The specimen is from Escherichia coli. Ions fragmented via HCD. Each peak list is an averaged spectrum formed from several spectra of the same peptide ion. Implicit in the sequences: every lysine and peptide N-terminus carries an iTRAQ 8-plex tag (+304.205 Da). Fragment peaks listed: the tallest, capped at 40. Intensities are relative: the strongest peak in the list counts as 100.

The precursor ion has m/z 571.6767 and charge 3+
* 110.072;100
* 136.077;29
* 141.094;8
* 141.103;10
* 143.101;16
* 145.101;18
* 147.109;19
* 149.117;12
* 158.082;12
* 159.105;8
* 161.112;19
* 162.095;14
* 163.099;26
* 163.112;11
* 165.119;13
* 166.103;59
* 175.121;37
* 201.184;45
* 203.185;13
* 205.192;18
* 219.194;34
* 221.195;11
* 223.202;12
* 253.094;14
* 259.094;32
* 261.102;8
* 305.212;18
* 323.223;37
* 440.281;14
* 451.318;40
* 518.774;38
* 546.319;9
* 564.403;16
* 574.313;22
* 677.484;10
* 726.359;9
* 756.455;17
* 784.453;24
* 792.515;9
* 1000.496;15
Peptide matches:
1) Q(pyro)SAPLHDLLK (0.99)
Modified residues: cyclisation to pyroglutamate on Q1 | Monoisotopic mass: 1712.0082 Da | Taxon: Escherichia coli | Stretches of unproven order: Q1-A3, P4-L5
Identified fragments: 110.072 is immonium H | 451.318 is y1 | 518.774 is b7²⁺ | 784.453 is b5 | 574.313 is b3 | 305.212 is tag ion | 756.455 is a5 | 564.403 is y2 | 677.484 is y3 | 546.319 is a3 | 792.515 is y4